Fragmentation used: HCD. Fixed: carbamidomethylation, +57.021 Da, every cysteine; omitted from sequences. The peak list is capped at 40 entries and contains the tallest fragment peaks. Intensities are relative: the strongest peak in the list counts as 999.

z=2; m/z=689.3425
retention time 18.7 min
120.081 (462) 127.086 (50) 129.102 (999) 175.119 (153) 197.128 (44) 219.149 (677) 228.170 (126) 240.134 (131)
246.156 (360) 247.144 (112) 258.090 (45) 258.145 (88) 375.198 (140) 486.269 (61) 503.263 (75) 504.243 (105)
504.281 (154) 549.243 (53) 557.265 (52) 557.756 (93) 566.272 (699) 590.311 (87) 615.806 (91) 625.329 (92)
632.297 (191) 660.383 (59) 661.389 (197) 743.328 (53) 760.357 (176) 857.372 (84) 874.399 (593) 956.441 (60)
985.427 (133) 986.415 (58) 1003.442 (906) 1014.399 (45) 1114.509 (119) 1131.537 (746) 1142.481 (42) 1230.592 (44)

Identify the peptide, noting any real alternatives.
1. FVKENQQEEAR	0.99

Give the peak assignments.
120.081  Imm-F
175.119  y1
219.149  a2
228.170  int. VK
240.134  int. KE-H2O
246.156  y2
247.144  b2
258.145  int. KE
375.198  y3
486.269  b4-H2O
504.243  y4
504.281  b4
557.265  y9-H2O^2
557.756  b9-H2O^2
566.272  y9^2
615.806  y10^2
632.297  y5
743.328  y6-NH3
760.357  y6
857.372  y7-NH3
874.399  y7
985.427  y8-H2O
986.415  y8-NH3
1003.442  y8
1114.509  b9-H2O
1131.537  y9

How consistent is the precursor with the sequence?
That is an error of +1.5 ppm, since the calculated m/z is 689.3415.

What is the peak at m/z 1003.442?
The signal at m/z 1003.442 corresponds to y8, namely the last 8 residues (ENQQEEAR), charge 1+.

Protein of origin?
4-aminobutyrate aminotransferase, mitochondrial (ABAT, P80404), residues 258 to 268.